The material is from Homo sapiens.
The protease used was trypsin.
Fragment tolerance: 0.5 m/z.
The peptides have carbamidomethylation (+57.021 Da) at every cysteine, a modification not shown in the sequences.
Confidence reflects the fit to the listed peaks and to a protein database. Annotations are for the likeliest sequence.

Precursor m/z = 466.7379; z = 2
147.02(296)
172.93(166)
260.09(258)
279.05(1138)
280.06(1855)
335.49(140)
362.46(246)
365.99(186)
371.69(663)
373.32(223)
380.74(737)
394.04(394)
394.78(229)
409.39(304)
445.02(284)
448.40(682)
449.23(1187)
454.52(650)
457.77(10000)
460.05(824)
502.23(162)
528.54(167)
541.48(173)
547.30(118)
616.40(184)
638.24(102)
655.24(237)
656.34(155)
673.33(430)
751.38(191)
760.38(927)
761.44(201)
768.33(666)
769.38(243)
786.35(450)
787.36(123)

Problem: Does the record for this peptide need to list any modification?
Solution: No modifications to list.

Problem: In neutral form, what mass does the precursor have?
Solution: Mass (neutral) 931.461 Da, computed as (m/z − 1.00728) × 2.

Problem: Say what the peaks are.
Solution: y1 at 147.02, y7-H2O 2+ at 371.69, y3 at 373.32, y7 2+ at 380.74, precursor-H2O 2+ at 457.77, b7-H2O at 655.24, y7 at 760.38, y7 iso1 at 761.44, b8-H2O at 768.33, b8 at 786.35, b8 iso1 at 787.36

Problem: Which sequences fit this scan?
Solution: GDSGNELLK, 0.99

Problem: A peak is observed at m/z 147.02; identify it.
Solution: m/z 147.02, ion y1, the last residue (K), charge 1+.

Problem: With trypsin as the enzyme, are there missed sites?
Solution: None.